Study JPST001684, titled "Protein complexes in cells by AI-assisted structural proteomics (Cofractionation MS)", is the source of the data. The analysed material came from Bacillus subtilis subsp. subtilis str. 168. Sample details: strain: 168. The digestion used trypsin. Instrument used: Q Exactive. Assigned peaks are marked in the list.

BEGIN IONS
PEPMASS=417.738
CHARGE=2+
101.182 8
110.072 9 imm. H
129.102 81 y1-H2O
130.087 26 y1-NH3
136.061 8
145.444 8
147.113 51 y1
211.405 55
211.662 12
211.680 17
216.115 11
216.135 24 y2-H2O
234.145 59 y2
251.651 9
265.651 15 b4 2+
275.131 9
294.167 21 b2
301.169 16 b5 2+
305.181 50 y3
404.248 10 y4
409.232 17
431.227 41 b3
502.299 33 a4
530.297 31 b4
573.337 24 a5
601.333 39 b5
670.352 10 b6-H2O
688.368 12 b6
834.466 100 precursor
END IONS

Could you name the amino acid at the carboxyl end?
Lysine, i.e. K.

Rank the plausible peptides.
RHHVASK - 99%

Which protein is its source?
1-phosphofructokinase (fruK, O31714), residues 48 to 54.